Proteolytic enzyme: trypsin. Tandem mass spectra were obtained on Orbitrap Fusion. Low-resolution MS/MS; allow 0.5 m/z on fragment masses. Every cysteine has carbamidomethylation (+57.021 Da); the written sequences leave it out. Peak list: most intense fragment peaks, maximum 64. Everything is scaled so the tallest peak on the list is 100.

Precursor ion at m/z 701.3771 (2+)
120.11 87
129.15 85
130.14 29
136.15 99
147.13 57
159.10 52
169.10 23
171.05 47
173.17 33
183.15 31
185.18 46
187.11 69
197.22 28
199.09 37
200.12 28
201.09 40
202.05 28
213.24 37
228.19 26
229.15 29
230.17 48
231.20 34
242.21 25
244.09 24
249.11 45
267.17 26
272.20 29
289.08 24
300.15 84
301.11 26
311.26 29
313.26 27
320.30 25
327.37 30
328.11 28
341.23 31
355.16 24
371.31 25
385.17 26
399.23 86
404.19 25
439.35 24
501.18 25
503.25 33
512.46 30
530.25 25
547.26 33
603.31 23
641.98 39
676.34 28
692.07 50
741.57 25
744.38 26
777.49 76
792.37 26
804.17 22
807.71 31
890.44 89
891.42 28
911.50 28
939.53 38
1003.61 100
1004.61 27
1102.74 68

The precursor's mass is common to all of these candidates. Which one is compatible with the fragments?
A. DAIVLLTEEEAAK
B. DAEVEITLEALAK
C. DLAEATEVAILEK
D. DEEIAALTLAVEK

Answer: A

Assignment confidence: 0.99
Peak labels: 129.15 y1-18 | 147.13 y1 | 159.10 a2 | 169.10 b2-18 | 187.11 b2 | 272.20 a3 or y3-17 | 289.08 y3 | 300.15 b3 | 371.31 a4 | 399.23 b4 | 512.46 b5 | 530.25 y5-17 | 547.26 y5 | 676.34 y6 | 692.07 p-18(2+) | 777.49 y7 | 890.44 y8 | 891.42 y8 13C | 1003.61 y9 | 1004.61 y9 13C | 1102.74 y10